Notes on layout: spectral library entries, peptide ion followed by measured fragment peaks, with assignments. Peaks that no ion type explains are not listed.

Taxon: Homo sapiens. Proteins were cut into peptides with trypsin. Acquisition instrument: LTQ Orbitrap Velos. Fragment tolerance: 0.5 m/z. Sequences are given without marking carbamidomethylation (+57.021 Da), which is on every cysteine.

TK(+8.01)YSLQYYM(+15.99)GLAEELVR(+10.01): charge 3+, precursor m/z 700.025
284.17;11 <y2>
397.27;9 <y3>
522.39;11 <y9(2+)>
526.33;24 <y4>
528.40;9 <b8(2+)>
603.55;32 <y10(2+)>
655.40;62 <y5>
685.53;65 <y11(2+)>
726.42;100 <y6>
749.50;18 <y12(2+)>
892.53;27 <b7>
896.50;45 <y8>
897.49;24 <y8 M+1>
957.67;21 <b16(2+)>
1043.59;13 <y9>
1044.55;6 <y9 M+1>
1055.46;8 <b8>
Reliability: secure, 99%

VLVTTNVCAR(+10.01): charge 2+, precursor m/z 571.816
185.14;17 <y1 or a2>
213.11;30 <b2>
256.17;4 <y2>
284.21;1 <a3>
312.21;19 <b3>
395.28;4 <b4-H2O>
413.26;11 <b4>
416.22;31 <y3>
456.84;11 <y8-H2O(2+)>
465.71;48 <y8(2+)>
496.36;10 <b5-H2O>
515.33;21 <y4>
562.82;68 <parent-H2O(2+)>
610.39;4 <b6-H2O>
628.28;12 <b6>
629.32;28 <y5>
709.31;4 <b7-H2O>
710.36;9 <b7-NH3>
727.39;15 <b7>
730.35;35 <y6>
731.38;4 <y6 M+1>
831.39;100 <y7>
832.40;10 <y7 M+1>
869.46;2 <b8-H2O>
887.47;3 <b8>
912.44;2 <y8-H2O>
913.45;3 <y8-NH3>
930.46;86 <y8>
931.45;11 <y8 M+1>
941.51;2 <b9-NH3>
958.48;5 <b9>
Reliability: secure, 99%